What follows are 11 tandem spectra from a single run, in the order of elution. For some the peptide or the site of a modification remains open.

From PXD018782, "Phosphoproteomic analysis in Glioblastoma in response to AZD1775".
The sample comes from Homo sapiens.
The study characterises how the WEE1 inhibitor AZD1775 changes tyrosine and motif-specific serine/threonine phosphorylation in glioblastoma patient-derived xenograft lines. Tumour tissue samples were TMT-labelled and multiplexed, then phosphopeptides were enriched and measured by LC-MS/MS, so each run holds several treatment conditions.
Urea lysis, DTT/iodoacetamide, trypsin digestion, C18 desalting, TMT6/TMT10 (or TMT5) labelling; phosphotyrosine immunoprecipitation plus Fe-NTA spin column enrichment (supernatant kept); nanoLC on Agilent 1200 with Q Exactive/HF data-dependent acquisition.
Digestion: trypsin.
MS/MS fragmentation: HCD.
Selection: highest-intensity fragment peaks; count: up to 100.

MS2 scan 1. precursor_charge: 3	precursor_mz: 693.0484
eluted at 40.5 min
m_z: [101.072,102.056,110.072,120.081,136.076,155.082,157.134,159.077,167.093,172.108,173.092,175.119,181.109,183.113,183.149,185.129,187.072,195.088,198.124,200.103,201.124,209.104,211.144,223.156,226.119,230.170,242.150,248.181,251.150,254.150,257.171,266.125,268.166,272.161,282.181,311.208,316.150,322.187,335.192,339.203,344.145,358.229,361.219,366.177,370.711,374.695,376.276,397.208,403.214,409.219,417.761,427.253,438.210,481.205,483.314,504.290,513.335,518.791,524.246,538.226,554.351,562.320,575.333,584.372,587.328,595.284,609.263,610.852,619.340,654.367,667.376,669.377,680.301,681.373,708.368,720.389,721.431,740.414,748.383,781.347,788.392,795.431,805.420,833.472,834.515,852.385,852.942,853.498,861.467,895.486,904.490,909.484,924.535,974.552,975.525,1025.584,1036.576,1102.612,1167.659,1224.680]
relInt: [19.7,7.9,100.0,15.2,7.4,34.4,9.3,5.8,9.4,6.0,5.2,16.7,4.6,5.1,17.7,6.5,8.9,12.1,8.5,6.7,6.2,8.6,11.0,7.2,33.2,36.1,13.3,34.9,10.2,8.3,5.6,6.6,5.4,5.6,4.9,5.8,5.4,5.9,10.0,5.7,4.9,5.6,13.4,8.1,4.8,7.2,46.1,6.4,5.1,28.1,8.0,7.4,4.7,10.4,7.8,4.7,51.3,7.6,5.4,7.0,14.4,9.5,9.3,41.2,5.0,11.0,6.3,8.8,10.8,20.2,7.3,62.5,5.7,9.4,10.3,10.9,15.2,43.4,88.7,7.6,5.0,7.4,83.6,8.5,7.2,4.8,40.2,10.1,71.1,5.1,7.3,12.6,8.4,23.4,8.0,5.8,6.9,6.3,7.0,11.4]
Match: (+229.16)-QGFGELLQAVPLADSFR - 0.99
Explained intensity: 34%; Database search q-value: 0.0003; Source protein: DNA repair nuclease/redox regulator APEX1 (APEX1, P27695); Observed mass: 2076.123 Da; Residues whose order the peaks leave open: G2-F3
Explained peaks:
* 748.383 = b5
* 805.420 = y7
* 861.467 = b6
* 230.170 = whole tag
* 409.219 = y3
* 974.552 = b7
* 101.072 = Imm-Q
* 175.119 = y1
* 120.081 = Imm-F
* 595.284 = y5
* 720.389 = a5
* 619.340 = b4
* 708.368 = y6
* 562.320 = b3
* 833.472 = a6
* 975.525 = y9
* 102.056 = Imm-E
* 904.490 = y8
* 397.208 = internal PLAD
* 1102.612 = b8
* 322.187 = y2
* 358.229 = b1
* 268.166 = internal AVP
* 524.246 = y4
* 403.214 = y7^2
* 788.392 = y7-NH3
* 282.181 = internal PLA

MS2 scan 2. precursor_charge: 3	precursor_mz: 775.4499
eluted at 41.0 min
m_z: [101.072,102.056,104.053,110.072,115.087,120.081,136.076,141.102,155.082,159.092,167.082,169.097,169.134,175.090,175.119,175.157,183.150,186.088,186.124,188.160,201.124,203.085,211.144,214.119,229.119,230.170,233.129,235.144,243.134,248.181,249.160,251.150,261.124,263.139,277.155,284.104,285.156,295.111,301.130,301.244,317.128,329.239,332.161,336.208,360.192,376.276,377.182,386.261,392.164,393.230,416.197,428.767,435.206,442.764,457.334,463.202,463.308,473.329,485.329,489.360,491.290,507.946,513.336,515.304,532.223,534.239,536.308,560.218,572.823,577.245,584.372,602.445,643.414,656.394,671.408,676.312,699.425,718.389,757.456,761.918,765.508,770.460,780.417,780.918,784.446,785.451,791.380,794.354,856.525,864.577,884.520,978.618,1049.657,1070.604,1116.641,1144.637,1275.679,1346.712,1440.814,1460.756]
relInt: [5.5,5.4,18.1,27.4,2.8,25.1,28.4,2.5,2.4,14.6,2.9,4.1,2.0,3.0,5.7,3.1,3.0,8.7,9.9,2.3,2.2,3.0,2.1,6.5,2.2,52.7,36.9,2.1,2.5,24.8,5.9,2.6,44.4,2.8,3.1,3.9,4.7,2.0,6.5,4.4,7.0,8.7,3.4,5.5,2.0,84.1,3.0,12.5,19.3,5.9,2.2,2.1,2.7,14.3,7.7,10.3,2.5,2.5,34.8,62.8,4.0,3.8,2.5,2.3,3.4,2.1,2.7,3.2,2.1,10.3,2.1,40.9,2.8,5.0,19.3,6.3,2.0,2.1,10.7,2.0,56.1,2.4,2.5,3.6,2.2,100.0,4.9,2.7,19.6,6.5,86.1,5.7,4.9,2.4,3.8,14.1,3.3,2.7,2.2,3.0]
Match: (+229.16)-VGVWNVPYMANVYLIK(+229.16) - 0.99
Explained intensity: 80%; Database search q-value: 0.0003; Source protein: Procollagen-lysine,2-oxoglutarate 5-dioxygenase 2 (PLOD2, O00469); Observed mass: 2323.328 Da; Residues whose order the peaks leave open: P7-Y8
Explained peaks:
* 785.451 = b5
* 884.520 = b6
* 376.276 = y1
* 489.360 = y2
* 765.508 = y4
* 230.170 = whole tag
* 261.124 = internal PY
* 602.445 = y3
* 233.129 = internal PY-CO
* 485.329 = b3
* 136.076 = Imm-Y
* 856.525 = a6
* 392.164 = internal PYM
* 671.408 = b4
* 104.053 = Imm-M
* 159.092 = Imm-W
* 1144.637 = b8
* 386.261 = b2
* 757.456 = a5
* 577.245 = internal PYMAN
* 463.202 = internal PYMA
* 186.124 = internal NV-CO
* 329.239 = b1
* 186.088 = internal AN
* 457.334 = a3
* 317.128 = internal MAN
* 301.130 = internal WN
* 864.577 = y5
* 214.119 = internal NV
* 676.312 = internal PYMANV
* 249.160 = internal YL-CO
* 978.618 = y6
* 1049.657 = y7
* 285.156 = internal ANV
* 301.244 = a1
* 1116.641 = a8
* 1275.679 = b9
* 277.155 = internal YL
* 1460.756 = b11
* 377.182 = internal NVY
* 175.090 = internal MA-CO
* 203.085 = internal MA
* 643.414 = a4
* 263.139 = internal VY
* 1346.712 = b10
* 416.197 = internal MANV
* 1440.814 = y10
* 235.144 = internal VY-CO
* 295.111 = internal YM
* 360.192 = internal VPY

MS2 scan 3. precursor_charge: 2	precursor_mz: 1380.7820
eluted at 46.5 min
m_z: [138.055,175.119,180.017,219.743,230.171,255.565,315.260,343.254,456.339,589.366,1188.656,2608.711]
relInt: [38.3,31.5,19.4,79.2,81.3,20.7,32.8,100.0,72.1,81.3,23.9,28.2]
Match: (+229.16)-IIYLNQLLQEDSLNVADLTSLR - 0.60
Observed mass: 2759.549 Da
Explained peaks:
* 343.254 = b1
* 230.171 = whole tag
* 589.366 = y5
* 456.339 = b2
* 315.260 = a1
* 175.119 = y1
* 1188.656 = y11

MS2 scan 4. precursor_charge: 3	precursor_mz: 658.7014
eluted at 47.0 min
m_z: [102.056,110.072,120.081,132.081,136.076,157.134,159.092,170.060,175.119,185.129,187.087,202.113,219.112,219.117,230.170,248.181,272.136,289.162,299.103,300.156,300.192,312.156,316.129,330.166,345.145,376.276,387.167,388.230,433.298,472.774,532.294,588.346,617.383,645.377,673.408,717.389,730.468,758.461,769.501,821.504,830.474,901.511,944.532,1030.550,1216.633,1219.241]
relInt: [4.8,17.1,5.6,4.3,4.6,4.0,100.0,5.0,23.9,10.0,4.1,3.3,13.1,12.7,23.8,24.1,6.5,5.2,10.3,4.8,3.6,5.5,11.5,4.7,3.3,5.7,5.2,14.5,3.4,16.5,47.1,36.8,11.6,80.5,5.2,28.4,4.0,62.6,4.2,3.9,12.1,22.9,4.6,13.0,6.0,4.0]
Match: (+229.16)-SSQLLWEALESLVNR - 0.99
Explained intensity: 78%; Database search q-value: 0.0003; Source protein: Inverted formin-2 (INF2, Q27J81); Observed mass: 1973.082 Da; Residues whose order the peaks leave open: S1-Q3, S11-L12
Explained peaks:
* 159.092 = Imm-W
* 645.377 = b4
* 758.461 = b5
* 532.294 = b3
* 588.346 = y5
* 717.389 = y6
* 175.119 = y1
* 230.170 = whole tag
* 901.511 = y8
* 388.230 = y3
* 1030.550 = y9
* 830.474 = y7
* 617.383 = a4
* 316.129 = internal WE
* 185.129 = internal AL
* 272.136 = y2-NH3
* 1216.633 = y10
* 312.156 = internal LES-H2O
* 387.167 = internal WEA
* 289.162 = y2
* 102.056 = Imm-E
* 330.166 = internal LES
* 944.532 = b6
* 730.468 = a5
* 157.134 = internal AL-CO
* 300.192 = internal SLV

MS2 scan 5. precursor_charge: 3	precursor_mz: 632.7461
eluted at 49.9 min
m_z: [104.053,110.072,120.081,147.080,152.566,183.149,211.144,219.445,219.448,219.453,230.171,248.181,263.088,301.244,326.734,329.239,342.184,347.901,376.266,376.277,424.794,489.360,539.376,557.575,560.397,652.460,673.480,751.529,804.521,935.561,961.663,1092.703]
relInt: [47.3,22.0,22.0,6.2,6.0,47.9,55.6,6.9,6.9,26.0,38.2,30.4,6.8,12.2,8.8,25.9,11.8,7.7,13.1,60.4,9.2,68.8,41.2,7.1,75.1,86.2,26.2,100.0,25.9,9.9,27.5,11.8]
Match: (+229.16)-VPIIVPIMMLAIK(+229.16) - 0.99
Explained intensity: 82%; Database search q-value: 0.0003; Observed mass: 1895.216 Da; Residues whose order the peaks leave open: P2-I3, P6-I7
Explained peaks:
* 751.529 = b5
* 652.460 = b4
* 560.397 = y3
* 489.360 = y2
* 376.277 = y1
* 211.144 = internal PI
* 183.149 = internal PI-CO
* 104.053 = Imm-M
* 539.376 = b3
* 230.171 = whole tag
* 961.663 = b7
* 673.480 = y4
* 329.239 = b1
* 804.521 = y5
* 301.244 = a1
* 342.184 = internal PIM
* 1092.703 = b8
* 935.561 = y6
* 263.088 = internal MM

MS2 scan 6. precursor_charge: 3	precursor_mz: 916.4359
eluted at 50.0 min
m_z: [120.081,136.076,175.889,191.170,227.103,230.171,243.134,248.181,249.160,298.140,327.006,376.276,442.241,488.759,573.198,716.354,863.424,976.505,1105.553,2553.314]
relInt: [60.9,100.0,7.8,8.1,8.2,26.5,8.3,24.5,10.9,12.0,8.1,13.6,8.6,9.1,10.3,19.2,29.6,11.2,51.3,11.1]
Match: (+229.16)-DWQGFLELYLQNSPEAC(+57.02)DYGL - 0.60
Observed mass: 2746.286 Da
Explained peaks:
* 136.076 = Imm-Y
* 120.081 = Imm-F
* 1105.553 = b7
* 863.424 = b5
* 230.171 = whole tag
* 716.354 = b4
* 298.140 = internal PEA
* 976.505 = b6
* 573.198 = internal PEAC(+57.02)D
* 243.134 = internal LE
* 227.103 = internal PE

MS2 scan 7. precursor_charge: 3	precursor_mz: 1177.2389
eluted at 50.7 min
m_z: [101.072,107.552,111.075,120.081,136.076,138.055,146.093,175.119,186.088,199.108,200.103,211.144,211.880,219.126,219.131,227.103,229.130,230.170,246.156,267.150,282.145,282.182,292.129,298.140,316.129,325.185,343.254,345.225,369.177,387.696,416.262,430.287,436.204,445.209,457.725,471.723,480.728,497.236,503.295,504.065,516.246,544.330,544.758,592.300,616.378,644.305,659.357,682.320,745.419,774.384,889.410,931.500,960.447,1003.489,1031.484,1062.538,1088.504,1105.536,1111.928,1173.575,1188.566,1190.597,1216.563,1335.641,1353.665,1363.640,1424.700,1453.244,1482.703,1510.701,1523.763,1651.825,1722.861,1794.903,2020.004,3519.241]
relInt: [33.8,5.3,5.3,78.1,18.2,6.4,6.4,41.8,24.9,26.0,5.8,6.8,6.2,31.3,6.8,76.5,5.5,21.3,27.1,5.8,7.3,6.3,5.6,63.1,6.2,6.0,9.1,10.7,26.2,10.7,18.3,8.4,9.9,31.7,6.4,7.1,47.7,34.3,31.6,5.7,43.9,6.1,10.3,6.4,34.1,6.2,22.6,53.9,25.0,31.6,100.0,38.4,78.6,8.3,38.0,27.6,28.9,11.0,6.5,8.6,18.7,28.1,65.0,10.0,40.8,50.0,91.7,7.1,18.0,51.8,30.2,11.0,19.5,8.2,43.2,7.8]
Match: (+229.16)-LSGGDDDAAGQFFPEAAQVAYQMWELSAVAR - 0.99
Explained intensity: 84%; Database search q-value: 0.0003; Source protein: Annexin A6 (ANXA6, P08133); Observed mass: 3528.695 Da; Residues whose order the peaks leave open: P14-A16
Explained peaks:
* 889.410 = b7
* 1424.700 = y12
* 960.447 = b8
* 120.081 = Imm-F
* 227.103 = internal PE
* 1216.563 = b11
* 298.140 = internal PEA
* 1510.701 = b13
* 1363.640 = b12
* 516.246 = internal WELS
* 2020.004 = y18
* 175.119 = y1
* 1353.665 = y11
* 931.500 = y8
* 1031.484 = b9
* 497.236 = internal PEAAQ
* 616.378 = y6
* 101.072 = Imm-Q
* 445.209 = internal FPEA
* 503.295 = y5
* 774.384 = b6
* 1523.763 = y13
* 1088.504 = b10
* 1190.597 = y10
* 1062.538 = y9
* 246.156 = y2
* 369.177 = internal PEAA
* 199.108 = internal PE-CO
* 745.419 = y7
* 186.088 = internal GQ
* 659.357 = b5
* 230.170 = whole tag
* 1722.861 = y15
* 1188.566 = a11
* 416.262 = y4
* 136.076 = Imm-Y
* 1482.703 = a13
* 1651.825 = y14
* 345.225 = y3
* 1335.641 = y11-H2O
* 343.254 = b1
* 1173.575 = y10-NH3
* 430.287 = b2
* 1003.489 = a9
* 316.129 = internal WE
* 544.330 = b4
* 200.103 = internal AQ
* 292.129 = internal YQ
* 229.130 = y2-NH3

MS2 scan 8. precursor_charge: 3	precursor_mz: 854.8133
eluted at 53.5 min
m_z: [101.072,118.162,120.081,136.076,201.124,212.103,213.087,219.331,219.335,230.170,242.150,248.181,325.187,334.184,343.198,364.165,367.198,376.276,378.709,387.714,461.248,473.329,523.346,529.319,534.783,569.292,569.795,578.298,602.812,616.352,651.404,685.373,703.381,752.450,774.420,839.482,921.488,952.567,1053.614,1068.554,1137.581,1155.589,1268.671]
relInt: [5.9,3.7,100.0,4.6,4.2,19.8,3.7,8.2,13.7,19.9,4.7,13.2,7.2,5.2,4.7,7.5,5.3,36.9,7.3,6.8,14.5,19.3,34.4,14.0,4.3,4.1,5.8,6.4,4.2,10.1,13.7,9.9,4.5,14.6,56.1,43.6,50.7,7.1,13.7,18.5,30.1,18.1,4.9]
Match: (+229.16)-EAVSSAFFSLLQTLSTQFK(+229.16) - 0.99
Explained intensity: 77%; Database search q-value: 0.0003; Source protein: Myb-binding protein 1A (MYBBP1A, Q9BQG0); Observed mass: 2561.418 Da; Residues whose order the peaks leave open: E1-V3, L11-Q12
Explained peaks:
* 120.081 = Imm-F
* 774.420 = b6
* 921.488 = b7
* 839.482 = y5
* 376.276 = y1
* 523.346 = y2
* 1137.581 = b9-H2O
* 230.170 = whole tag
* 1068.554 = b8
* 1155.589 = b9
* 752.450 = y4
* 529.319 = b3
* 651.404 = y3
* 1053.614 = y7
* 616.352 = b4
* 685.373 = b5-H2O
* 325.187 = internal LQT-H2O
* 952.567 = y6
* 101.072 = Imm-Q
* 1268.671 = b10
* 343.198 = internal LQT
* 242.150 = internal LQ
* 703.381 = b5
* 201.124 = internal SL

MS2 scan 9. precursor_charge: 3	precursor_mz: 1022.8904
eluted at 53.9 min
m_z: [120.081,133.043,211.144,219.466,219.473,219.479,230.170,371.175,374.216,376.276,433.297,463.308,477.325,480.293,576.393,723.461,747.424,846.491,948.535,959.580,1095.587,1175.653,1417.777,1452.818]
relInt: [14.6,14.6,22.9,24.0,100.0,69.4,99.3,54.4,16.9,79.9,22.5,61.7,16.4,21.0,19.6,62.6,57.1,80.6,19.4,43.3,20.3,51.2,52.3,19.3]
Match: (+229.16)-IFEQVLSELEPLC(+57.02)LAEQDFISK(+229.16) - 0.90
Explained intensity: 72%; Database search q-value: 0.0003; Source protein: Exocyst complex component 1 (EXOC1, Q9NV70); Observed mass: 3065.649 Da; Residues whose order the peaks leave open: I1-Q4, S7-E8, L9-E10, P11-A15, E16-D18
Explained peaks:
* 230.170 = whole tag
* 846.491 = b5
* 376.276 = y1
* 723.461 = y4
* 463.308 = y2
* 747.424 = b4
* 371.175 = internal PLC(+57.02)
* 1417.777 = b10
* 1175.653 = b8
* 959.580 = b6
* 211.144 = internal PL
* 1095.587 = y7
* 576.393 = y3
* 948.535 = y6-H2O
* 133.043 = Imm-C(cam)
* 120.081 = Imm-F

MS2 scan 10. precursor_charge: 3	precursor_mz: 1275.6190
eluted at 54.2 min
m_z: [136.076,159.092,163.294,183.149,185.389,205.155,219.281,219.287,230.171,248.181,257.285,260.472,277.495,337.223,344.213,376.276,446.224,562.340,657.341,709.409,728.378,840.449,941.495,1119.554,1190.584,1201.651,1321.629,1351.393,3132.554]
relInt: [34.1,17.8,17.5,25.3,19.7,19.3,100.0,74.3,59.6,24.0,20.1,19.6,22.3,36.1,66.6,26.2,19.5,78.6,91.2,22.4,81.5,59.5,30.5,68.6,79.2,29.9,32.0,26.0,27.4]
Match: (+229.16)-NPTDAYLDAMMNEAPGPINFTMFLTMFGEK(+229.16) - 0.90
Explained intensity: 62%; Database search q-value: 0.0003; Source protein: Myosin regulatory light chain 12B (MYL12B, O14950); Observed mass: 3823.835 Da; Residues whose order the peaks leave open: P2-D4, Y6-D8, M11-M22, F23-L24, G28-E29
Explained peaks:
* 657.341 = b4
* 728.378 = b5
* 1190.584 = b9
* 562.340 = y3
* 1119.554 = b8
* 344.213 = b1
* 230.171 = whole tag
* 840.449 = y5
* 136.076 = Imm-Y
* 1321.629 = b10
* 941.495 = y6
* 1201.651 = y8
* 376.276 = y1
* 709.409 = y4

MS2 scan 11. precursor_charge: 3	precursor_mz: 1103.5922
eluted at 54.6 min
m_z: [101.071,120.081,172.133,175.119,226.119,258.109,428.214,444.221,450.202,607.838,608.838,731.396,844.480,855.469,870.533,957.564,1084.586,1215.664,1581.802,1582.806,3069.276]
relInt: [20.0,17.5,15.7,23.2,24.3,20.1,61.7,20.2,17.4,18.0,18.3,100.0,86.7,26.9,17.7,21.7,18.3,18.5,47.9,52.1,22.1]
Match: (+229.16)-MALDALLQEIALSEPQLC(+57.02)EVLQVAGPDR - 0.90
Explained intensity: 66%; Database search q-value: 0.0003; Source protein: Zinc finger CCCH-type antiviral protein 1 (ZC3HAV1, Q7Z2W4); Observed mass: 3307.755 Da; Residues whose order the peaks leave open: M1-A5, Q8-E14, P15-V20, L21-A24, G25-D27
Explained peaks:
* 731.396 = b5
* 844.480 = b6
* 1582.806 = y14 M+1
* 1581.802 = y14
* 855.469 = y8
* 226.119 = internal PQ
* 175.119 = y1
* 957.564 = b7
* 444.221 = y4
* 258.109 = internal QE
* 101.071 = Imm-Q